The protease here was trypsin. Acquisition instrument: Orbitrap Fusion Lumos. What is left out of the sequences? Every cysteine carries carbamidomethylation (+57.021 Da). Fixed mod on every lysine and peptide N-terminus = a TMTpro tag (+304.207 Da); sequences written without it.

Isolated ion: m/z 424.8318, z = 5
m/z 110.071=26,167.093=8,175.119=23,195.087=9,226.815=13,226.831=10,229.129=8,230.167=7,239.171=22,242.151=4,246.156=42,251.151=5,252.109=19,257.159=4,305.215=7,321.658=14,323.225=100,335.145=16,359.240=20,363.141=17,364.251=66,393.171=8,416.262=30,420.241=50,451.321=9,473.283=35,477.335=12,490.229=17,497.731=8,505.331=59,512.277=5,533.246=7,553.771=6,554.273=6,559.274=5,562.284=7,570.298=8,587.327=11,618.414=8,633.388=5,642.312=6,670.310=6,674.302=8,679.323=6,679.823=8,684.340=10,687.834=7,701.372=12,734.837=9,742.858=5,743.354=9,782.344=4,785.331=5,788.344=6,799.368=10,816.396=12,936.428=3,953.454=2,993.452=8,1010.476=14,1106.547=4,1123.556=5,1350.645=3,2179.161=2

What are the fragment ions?
175.119 is y1 +R | 246.156 is y2 +A | 359.240 is y3 +I | 416.262 is y4 +G | 473.283 is y5 +G | 587.327 is y6 +N | 701.372 is y7 +N | 816.396 is y8 +D | 953.454 is y9 +H | 1010.476 is y10 +G | 1123.556 is y11 +L | 562.284 is y11^2+ | 687.834 is y14^2+ +GGH | 505.331 is b2 +LS | 618.414 is b3 +I | 229.129 is y2-NH3 | 570.298 is y6-NH3 | 684.340 is y7-NH3 | 799.368 is y8-NH3 | 936.428 is y9-NH3 | 993.452 is y10-NH3 | 553.771 is y11-NH3^2+ | 679.323 is y14-NH3^2+ | 742.858 is y15-H2O^2+ | 743.354 is y15-NH3^2+ | 477.335 is a2 | 167.093 is int(GH-CO) | 195.087 is int(GH) | 242.151 is int(IQ) | 251.151 is int(HL) | 252.109 is int(GGH) | 110.071 is imm H | 305.215 is intact tag | 554.273 is y11-NH3^2+ iso1 | 679.823 is y14-NH3^2+ iso1

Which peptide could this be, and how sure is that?
  LSIQGGHLGHDNNGGIAR (0.99)

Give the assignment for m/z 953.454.
Peak m/z 953.454 -> y9: the last 9 residues (HDNNGGIAR), charge 1+.